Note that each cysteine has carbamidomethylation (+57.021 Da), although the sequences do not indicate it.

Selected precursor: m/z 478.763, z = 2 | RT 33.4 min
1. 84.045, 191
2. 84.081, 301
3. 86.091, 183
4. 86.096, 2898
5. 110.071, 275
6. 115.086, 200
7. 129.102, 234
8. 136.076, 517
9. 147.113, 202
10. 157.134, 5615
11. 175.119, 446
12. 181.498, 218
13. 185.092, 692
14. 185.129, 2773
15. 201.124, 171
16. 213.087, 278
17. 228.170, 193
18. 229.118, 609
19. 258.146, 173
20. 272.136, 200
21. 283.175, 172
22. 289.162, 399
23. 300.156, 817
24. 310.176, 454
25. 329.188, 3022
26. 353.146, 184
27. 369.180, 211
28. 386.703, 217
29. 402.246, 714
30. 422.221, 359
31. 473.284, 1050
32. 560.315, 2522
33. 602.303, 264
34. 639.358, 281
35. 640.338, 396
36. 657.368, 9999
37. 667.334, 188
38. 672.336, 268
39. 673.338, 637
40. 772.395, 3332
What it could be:
  ALDPSALNR | secure
Modifications: none
Monoisotopic mass: 955.5087 Da
Matched intensity: 87%
Cleavages seen: 7 of 8
Protein's organism: Toxoplasma gondii
Peaks accounted for: {"175.119": "y1 +R", "289.162": "y2 +N", "402.246": "y3 +L", "473.284": "y4 +A", "560.315": "y5 +S", "657.368": "y6 +P", "329.188": "y6 2+", "772.395": "y7 +D", "386.703": "y7 2+", "185.129": "b2 +AL", "300.156": "b3 +D", "272.136": "y2-NH3", "639.358": "y6-H2O", "640.338": "y6-NH3", "157.134": "a2", "185.092": "internal PS", "201.124": "internal LD-CO", "213.087": "internal DP", "229.118": "internal LD", "86.096": "imm. L/I"}

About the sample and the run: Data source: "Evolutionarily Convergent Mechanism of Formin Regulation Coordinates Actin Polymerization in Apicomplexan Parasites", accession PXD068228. Biological source: Toxoplasma gondii ME49. Proteins were proteolysed with trypsin. What were the spectra measured on? Orbitrap Eclipse.